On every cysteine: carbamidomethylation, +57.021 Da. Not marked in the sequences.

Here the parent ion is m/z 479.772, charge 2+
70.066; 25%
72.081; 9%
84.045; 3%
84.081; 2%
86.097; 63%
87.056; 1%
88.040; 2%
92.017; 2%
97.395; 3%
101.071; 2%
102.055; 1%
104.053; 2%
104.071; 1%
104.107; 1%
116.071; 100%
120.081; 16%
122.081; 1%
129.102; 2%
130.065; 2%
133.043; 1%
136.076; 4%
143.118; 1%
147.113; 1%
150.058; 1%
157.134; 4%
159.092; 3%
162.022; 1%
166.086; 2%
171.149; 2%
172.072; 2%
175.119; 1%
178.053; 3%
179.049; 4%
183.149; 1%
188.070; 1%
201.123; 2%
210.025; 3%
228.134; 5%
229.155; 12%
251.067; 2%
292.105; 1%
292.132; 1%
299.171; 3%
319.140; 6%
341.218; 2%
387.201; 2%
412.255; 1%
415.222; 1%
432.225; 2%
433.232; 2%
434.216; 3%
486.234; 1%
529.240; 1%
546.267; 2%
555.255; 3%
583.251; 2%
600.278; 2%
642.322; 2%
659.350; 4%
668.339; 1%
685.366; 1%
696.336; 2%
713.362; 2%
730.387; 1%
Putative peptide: NGFINLALP
Reliability: very strong
Modified residues: none | Bond coverage: 7 of 8 | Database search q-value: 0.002 | Protein match: E1 ubiquitin-activating enzyme (PLOB_00023557, A0ABN8NMJ7) | Neutral mass: 957.529 Da | Cleavage: one end was not made by the enzyme | Residues whose order the peaks leave open: N1-G2
Annotation: 116.07 = y1, 229.16 = y2, 172.07 = b2, 319.14 = b3, 432.23 = b4, 546.27 = b5, 659.35 = b6, 730.39 = b7, 529.24 = b5-NH3, 642.32 = b6-NH3, 713.36 = b7-NH3, 87.06 = a1, 228.13 = IN internal, 299.17 = NLA internal, 341.22 = INL internal, 412.26 = INLA internal, 70.07 = imm(P), 86.10 = imm(L/I), 120.08 = imm(F)

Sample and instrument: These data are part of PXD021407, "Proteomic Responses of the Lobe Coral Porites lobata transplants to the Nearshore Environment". The sample comes from Porites lobata. Conditions of this sample: material: coral fragment; extract: host S9 post-mitochondrial protein fraction, tryptic digest. Proteins were digested with trypsin. MS instrument: Q Exactive | fragmentation: HCD.